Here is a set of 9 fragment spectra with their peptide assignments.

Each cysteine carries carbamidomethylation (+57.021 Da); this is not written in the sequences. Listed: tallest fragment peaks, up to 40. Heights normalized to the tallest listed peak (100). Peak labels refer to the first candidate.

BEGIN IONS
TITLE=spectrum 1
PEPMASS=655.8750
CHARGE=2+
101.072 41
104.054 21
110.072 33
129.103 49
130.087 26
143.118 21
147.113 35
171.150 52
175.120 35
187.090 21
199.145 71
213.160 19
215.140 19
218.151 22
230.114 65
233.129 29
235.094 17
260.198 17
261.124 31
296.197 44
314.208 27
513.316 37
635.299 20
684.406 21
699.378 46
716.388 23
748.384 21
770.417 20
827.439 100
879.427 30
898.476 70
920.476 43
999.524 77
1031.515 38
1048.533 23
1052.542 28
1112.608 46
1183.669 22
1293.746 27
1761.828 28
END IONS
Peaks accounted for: 175.120 (y(1)); 513.316 (y(5)); 699.378 (y(7)); 770.417 (y(8)); 827.439 (y(9)); 898.476 (y(10)); 999.524 (y(11)); 1112.608 (y(12)); 199.145 (b(2)); 171.150 (a(2)); 230.114 (int. TAG); 296.197 (int. VLT-H2O); 314.208 (int. VLT)
Proposed peptide: VVLTAGAGEGPLAR
Estimated probability: 99%
Molecular formula: C57H99N17O18
Backbone bonds with an ion: 8 of 13
Protein: Lipopolysaccharide core heptosyltransferase RfaQ (rfaQ, A0ABY3YWF6)
Species: Streptomyces rimosus

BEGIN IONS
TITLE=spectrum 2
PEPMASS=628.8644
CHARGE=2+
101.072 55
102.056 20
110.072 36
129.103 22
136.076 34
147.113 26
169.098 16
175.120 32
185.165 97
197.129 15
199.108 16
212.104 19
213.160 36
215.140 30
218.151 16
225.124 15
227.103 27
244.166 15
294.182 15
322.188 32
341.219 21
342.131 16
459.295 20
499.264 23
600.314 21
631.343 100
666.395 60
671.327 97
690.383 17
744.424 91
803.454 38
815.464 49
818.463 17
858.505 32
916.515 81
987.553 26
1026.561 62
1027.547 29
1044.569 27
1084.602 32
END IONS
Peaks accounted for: 147.113 (y(1)); 218.151 (y(2)); 459.295 (y(4)); 631.343 (y(6)); 744.424 (y(7)); 815.464 (y(8)); 916.515 (y(9)); 1044.569 (y(10)); 213.160 (b(2)); 341.219 (b(3)); 129.103 (y(1)-H2O); 1026.561 (y(10)-H2O); 1027.547 (y(10)-NH3); 185.165 (a(2)); 101.072 (Imm-Q)
Proposed peptide: LVQTAIGDQLAK
Estimated probability: 99%
Molecular formula: C55H97N15O18
Backbone bonds with an ion: 8 of 11
Protein: Chaperone protein ClpB (clpB, A0ABY3Z426)
Species: Streptomyces rimosus

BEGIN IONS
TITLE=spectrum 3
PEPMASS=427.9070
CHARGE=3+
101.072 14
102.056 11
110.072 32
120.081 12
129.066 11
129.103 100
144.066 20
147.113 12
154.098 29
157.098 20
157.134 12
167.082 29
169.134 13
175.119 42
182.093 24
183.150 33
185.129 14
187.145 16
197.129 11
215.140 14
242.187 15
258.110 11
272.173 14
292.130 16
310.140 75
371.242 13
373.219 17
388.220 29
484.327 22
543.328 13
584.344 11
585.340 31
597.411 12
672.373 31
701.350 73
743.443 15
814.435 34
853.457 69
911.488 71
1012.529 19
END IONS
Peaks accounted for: 175.119 (y(1)); 701.350 (y(6)); 814.435 (y(7)); 911.488 (y(8)); 1012.529 (y(9)); 157.098 (b(2)); 129.103 (a(2)); 242.187 (a(3)); 187.145 (int. IT-CO); 197.129 (int. IT-H2O); 215.140 (int. IT); 101.072 (Imm-Q); 110.072 (Imm-H); 120.081 (Imm-F)
Proposed peptide: GVITPIGHQGFR
Estimated probability: 99%
Molecular formula: C58H92N18O15
Backbone bonds with an ion: 6 of 11
Protein: Secreted protein (SRIMR7_38475, A0ABY3ZCP7)
Species: Streptomyces rimosus

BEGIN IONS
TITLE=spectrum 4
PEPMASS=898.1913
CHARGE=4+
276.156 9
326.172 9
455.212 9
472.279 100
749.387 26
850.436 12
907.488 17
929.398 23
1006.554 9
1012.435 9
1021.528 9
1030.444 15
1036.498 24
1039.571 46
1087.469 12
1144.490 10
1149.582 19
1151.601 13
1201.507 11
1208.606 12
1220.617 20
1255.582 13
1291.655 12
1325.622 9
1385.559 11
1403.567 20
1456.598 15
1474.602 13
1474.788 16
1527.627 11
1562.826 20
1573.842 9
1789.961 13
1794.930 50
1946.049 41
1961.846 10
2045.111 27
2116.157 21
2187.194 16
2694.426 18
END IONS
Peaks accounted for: 276.156 (y(2)); 472.279 (y(4)); 1039.571 (y(9)); 1562.826 (y(13)); 1789.961 (y(16)); 1946.049 (y(18)); 2045.111 (y(19)); 2116.157 (y(20)); 2187.194 (y(21)); 1151.601 (y(22)^2); 929.398 (b(10)); 1030.444 (b(11)); 1087.469 (b(12)); 1144.490 (b(13)); 1201.507 (b(14)); 1403.567 (b(16)); 1474.602 (b(17)); 1012.435 (b(11)-H2O); 1385.559 (b(16)-H2O); 1456.598 (b(17)-H2O); 1527.627 (b(18)-H2O); 326.172 (int. LPD); 455.212 (int. LPDE)
Proposed peptide: TTTHTGGGTDTGGGSDAAVGVGAVHCLLPDELIPVEK
Estimated probability: 90%
Molecular formula: C151H245N43O56S
Backbone bonds with an ion: 15 of 36
Protein: 3-oxoacyl-[acyl-carrier-protein] synthase 3 (fabH1, A0ABY3YY91)
Species: Streptomyces rimosus

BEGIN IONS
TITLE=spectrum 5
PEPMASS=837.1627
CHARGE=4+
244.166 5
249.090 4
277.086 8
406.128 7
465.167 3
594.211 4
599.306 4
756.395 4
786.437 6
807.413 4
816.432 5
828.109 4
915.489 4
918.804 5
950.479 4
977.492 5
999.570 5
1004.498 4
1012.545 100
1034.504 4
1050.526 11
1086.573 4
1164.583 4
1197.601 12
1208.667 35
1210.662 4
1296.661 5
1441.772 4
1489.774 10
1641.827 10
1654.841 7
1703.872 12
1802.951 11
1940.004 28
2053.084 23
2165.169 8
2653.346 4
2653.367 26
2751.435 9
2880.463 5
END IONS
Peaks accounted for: 915.489 (y(8)); 1012.545 (y(9)); 1208.667 (y(11)); 1489.774 (y(14)); 1703.872 (y(16)); 1802.951 (y(17)); 1940.004 (y(18)); 2053.084 (y(19)); 2653.367 (y(25)); 465.167 (b(4)); 594.211 (b(5)); 249.090 (int. TM(+15.99)); 277.086 (int. M(+15.99)E); 406.128 (int. M(+15.99)EE)
Proposed peptide: STM(+15.99)EEVGDSDLILHVVDGSHPVPEEQLAAVR
Estimated probability: 90%
Molecular formula: C142H229N39O52S
Backbone bonds with an ion: 11 of 30
Protein: GTPase HflX (hflX, A0ABY3YWY9)
Species: Streptomyces rimosus

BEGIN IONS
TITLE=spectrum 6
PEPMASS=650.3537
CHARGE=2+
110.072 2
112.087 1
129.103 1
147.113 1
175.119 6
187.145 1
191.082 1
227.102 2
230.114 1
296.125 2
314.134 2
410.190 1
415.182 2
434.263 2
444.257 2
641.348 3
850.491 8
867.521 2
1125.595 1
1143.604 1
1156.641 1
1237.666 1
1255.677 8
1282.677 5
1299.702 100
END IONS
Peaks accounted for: 175.119 (y(1)); 444.257 (y(4)); 867.521 (y(8)); 434.263 (y(8)^2); 1156.641 (y(11)); 1125.595 (b(11)); 850.491 (y(8)-NH3); 227.102 (b(2)-H2O); 314.134 (b(3)-H2O); 415.182 (b(4)-H2O); 641.348 (prec-H2O^2); 1299.702 (prec); 112.087 (Imm-R-NH3)
Proposed peptide: (+42.01)-TTSTPAVRPATR
Estimated probability: 90%
Molecular formula: C54H94N18O19
Backbone bonds with an ion: 4 of 11
Protein: Mycothiol acetyltransferase (mshD3, A0ABY3Z2J4)
Species: Streptomyces rimosus

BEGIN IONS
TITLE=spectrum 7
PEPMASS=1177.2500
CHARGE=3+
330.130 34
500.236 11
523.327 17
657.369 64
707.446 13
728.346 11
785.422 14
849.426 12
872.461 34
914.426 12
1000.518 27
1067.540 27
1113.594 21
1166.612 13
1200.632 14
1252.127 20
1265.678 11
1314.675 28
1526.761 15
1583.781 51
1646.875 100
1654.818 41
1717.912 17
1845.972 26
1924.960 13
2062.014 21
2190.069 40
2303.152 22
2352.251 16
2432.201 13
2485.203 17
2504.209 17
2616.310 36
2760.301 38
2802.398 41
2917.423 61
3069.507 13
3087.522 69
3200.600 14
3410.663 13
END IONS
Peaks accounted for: 657.369 (y(6)); 785.422 (y(7)); 872.461 (y(8)); 1000.518 (y(9)); 1113.594 (y(10)); 1200.632 (y(11)); 1314.675 (y(12)); 1526.761 (y(14)); 1583.781 (y(15)); 1654.818 (y(16)); 1924.960 (y(19)); 2062.014 (y(20)); 2190.069 (y(22)); 2303.152 (y(23)); 2432.201 (y(24)); 1252.127 (y(25)^2); 2616.310 (y(26)); 2802.398 (y(27)); 2917.423 (y(28)); 3087.522 (y(30)); 3200.600 (y(31)); 1067.540 (y(31)^3); 330.130 (b(3)); 500.236 (b(5)); 728.346 (b(7)); 914.426 (b(8)); 2485.203 (y(25)-H2O); 3069.507 (y(30)-H2O)
Proposed peptide: AEELGLDWIAEIGAHGNVAGPDNSLQSQPSNAIR
Estimated probability: 99%
Molecular formula: C151H237N45O53
Backbone bonds with an ion: 22 of 33
Protein: Probable acetyl-CoA acetyltransferase (SRIMR7_12435, A0ABY3Z019)
Species: Streptomyces rimosus

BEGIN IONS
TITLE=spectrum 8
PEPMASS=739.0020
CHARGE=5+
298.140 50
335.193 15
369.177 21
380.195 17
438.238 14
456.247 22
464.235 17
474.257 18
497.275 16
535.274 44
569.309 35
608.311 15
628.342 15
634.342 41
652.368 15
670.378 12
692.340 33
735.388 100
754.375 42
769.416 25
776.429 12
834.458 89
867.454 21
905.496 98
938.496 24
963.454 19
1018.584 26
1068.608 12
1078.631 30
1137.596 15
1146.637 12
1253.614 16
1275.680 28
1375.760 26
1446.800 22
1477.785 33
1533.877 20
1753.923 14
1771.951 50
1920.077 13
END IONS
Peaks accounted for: 335.193 (y(3)); 464.235 (y(4)); 535.274 (y(5)); 634.342 (y(6)); 735.388 (y(7)); 834.458 (y(8)); 905.496 (y(9)); 1018.584 (y(10)); 1146.637 (y(11)); 1275.680 (y(12)); 1771.951 (y(18)); 474.257 (b(5)); 670.378 (b(7)); 1753.923 (y(18)-H2O); 456.247 (b(5)-H2O); 652.368 (b(7)-H2O); 1533.877 (b(16)-H2O); 298.140 (int. APE); 369.177 (int. AAPE); 497.275 (int. PAAGTV)
Proposed peptide: ITTGTPVITVKPNSAAPEAAPAAGTVEQLAVTVAETSK
Estimated probability: 90%
Molecular formula: C161H272N42O56
Backbone bonds with an ion: 13 of 37
Protein: Acryloyl-CoA reductase electron transfer subunit beta (acrA, A0ABY3ZAH2)
Species: Streptomyces rimosus

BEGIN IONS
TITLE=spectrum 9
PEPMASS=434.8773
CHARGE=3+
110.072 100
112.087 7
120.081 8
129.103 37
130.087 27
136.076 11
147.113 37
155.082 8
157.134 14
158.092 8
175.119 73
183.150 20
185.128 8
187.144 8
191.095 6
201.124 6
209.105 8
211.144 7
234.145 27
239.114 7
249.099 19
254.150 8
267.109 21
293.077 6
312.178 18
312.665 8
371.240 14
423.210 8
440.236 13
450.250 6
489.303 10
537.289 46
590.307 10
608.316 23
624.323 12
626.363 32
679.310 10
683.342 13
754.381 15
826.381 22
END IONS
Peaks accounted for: 175.119 (y(1)); 312.178 (y(2)); 440.236 (y(3)); 537.289 (y(4)); 624.323 (y(5)); 312.665 (y(5)^2); 826.381 (y(7)); 267.109 (b(2)); 679.310 (b(6)); 158.092 (y(1)-NH3); 423.210 (y(3)-NH3); 249.099 (b(2)-H2O); 239.114 (a(2)); 183.150 (int. PL-CO); 201.124 (int. LS); 211.144 (int. PL); 110.072 (Imm-H); 112.087 (Imm-R-NH3)
Proposed peptide: (+42.01)-SHPLSDSPQHR
Estimated probability: 99%
Molecular formula: C54H83N19O19
Backbone bonds with an ion: 7 of 10
Protein: Calerythrin (SRIMR7_39055, A0ABY3ZEB1)
Species: Streptomyces rimosus

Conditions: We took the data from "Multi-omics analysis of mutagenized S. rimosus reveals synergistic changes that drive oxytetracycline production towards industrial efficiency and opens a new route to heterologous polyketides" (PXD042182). The sample was obtained from Streptomyces rimosus subsp. rimosus. Proteins were cut into peptides with trypsin. Note that the instrument was Q Exactive HF. These are deconvoluted peaks, so an ion of higher charge, the precursor included, can appear at its 1+ m/z.